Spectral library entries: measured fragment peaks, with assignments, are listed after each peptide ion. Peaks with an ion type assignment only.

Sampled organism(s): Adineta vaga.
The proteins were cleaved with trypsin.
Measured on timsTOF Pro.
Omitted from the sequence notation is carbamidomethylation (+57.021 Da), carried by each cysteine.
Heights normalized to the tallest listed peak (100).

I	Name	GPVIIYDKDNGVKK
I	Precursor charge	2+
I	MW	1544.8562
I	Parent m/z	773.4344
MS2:
254.148=6% "b3", 339.241=3% "a4", 367.238=5% "b4", 480.317=3% "b5", 545.343=4% "y5"
643.389=2% "b6", 740.398=1% "b7-H2O", 764.436=2% "p-H2O(2+)", 764.925=4% "p-NH3(2+)", 788.465=3% "y7"
903.487=2% "y8", 904.495=2% "y8 13C", 1001.529=2% "b9", 1049.537=2% "y9-NH3", 1066.556=18% "y9"
1179.641=9% "y10", 1292.725=12% "y11", 1391.784=1% "y12", 1545.868=100% "p"
Confidence: 0.99

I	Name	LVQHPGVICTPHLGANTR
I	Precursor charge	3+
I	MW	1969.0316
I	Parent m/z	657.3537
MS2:
235.121=3% "internal HP", 254.148=3% "internal PGV", 341.219=6% "b3", 450.282=9% "a4", 478.278=11% "b4"
518.269=16% "y5", 575.334=2% "b5", 631.354=21% "y6", 669.850=6% "y12(2+)", 731.418=4% "b7"
768.413=8% "y7", 806.407=2% "y15-H2O(2+)", 844.503=3% "b8", 865.464=34% "y8", 966.513=9% "y9"
976.543=3% "a9", 1004.534=4% "b9", 1126.543=10% "y10", 1239.627=9% "y11", 1395.718=6% "y13"
1474.758=6% "y14-H2O", 1492.770=75% "y14", 1611.821=11% "y15-H2O", 1629.832=25% "y15", 1694.867=3% "b16"
1739.871=16% "y16-H2O", 1757.891=19% "y16", 1970.041=100% "p"
Confidence: 0.99